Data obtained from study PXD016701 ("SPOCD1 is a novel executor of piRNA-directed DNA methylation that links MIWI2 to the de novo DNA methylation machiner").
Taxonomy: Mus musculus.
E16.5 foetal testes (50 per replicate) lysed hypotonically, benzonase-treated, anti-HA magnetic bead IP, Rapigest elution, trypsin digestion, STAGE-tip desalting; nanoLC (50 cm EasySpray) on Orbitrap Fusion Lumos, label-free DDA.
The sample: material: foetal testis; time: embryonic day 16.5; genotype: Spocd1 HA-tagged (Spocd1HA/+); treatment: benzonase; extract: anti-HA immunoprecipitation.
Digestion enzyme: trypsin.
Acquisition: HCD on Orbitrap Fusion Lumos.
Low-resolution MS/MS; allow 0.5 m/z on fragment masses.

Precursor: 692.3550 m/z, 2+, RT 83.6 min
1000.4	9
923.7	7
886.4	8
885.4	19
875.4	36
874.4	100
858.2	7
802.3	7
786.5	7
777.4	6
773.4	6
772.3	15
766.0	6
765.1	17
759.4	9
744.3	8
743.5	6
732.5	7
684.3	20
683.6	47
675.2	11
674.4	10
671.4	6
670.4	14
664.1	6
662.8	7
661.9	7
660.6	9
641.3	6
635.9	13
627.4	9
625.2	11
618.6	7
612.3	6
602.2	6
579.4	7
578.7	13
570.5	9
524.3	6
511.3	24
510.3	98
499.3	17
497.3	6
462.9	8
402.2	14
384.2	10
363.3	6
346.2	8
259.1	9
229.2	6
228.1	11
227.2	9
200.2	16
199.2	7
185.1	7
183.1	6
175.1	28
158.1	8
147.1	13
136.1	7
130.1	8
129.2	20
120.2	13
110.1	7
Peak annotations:
mz,ion
175.1,y1
363.3,y3
510.3,y4
625.2,y5
772.3,y6
885.4,y7
1000.4,y8
578.7,y9++
635.9,y10++
228.1,b2
384.2,b3
499.3,b4
612.3,b5
759.4,b6
874.4,b7
158.1,y1-NH3
259.1,y2-NH3
346.2,y3-NH3
200.2,a2
683.6,precursor-H2O++
120.2,imm F
511.3,y4 isotope
773.4,y6 isotope
875.4,b7 isotope
886.4,y7 isotope
Shortlist:
#1 INRDLFDFSTR | 99%
Calculated monoisotopic mass: 1382.6943 Da
Error: +0.9 ppm
Explained intensity: 62%
From protein: WD repeat-containing protein 18 (Wdr18, Q4VBE8)
Species: Mus musculus
Precursor neutral mass: 1382.695 Da
Residues whose order the peaks leave open: S9-T10